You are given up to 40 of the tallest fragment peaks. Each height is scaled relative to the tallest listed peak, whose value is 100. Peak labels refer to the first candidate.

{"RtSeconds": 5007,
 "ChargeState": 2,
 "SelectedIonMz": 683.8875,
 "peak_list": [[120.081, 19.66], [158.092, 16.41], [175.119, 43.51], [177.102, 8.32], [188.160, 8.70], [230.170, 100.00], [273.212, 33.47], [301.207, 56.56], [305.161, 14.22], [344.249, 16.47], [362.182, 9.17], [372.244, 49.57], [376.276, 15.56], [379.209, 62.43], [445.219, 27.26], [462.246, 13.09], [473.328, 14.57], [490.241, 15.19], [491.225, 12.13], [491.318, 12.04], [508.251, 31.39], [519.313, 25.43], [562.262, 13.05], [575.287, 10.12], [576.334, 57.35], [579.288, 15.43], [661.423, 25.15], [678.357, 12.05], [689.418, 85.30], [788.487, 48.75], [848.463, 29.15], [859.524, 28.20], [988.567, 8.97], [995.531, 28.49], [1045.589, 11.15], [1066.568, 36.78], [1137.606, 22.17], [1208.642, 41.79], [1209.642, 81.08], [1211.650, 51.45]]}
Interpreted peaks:
175.119 → y1 +R
379.209 → y3 +GF
508.251 → y4 +E
579.288 → y5 +A
678.357 → y6 +V
848.463 → y8 +GL
995.531 → y9 +F
1066.568 → y10 +A
301.207 → b1 +[TMT6plex]-A
372.244 → b2 +A
519.313 → b3 +F
576.334 → b4 +G
689.418 → b5 +L
788.487 → b6 +V
859.524 → b7 +A
988.567 → b8 +E
1045.589 → b9 +G
158.092 → y1-NH3
305.161 → y2-NH3
362.182 → y3-NH3
490.241 → y4-H2O
491.225 → y4-NH3
562.262 → y5-NH3
273.212 → a1
344.249 → a2
491.318 → a3
661.423 → a5
120.081 → imm. F
230.170 → cleaved tag
ID: [TMT6plex]-AAFGLVAEGFR [0.99]
Formula: C61[13C]4H100N15[15N]O16; Monoisotopic mass: 1365.7608 Da; Share of listed intensity explained: 76%; Bond coverage: 10 of 10; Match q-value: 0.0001; Species: Drosophila melanogaster

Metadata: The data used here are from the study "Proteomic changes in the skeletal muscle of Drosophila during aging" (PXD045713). Sample species: Drosophila melanogaster. Sample conditions: run type: fraction series; strain: w1118; material: thorax (skeletal muscle), male; mixed conditions: age 1 week and 8 weeks; fraction: 6. Enzyme: trypsin. Instrument and fragmentation method: Orbitrap Fusion, HCD.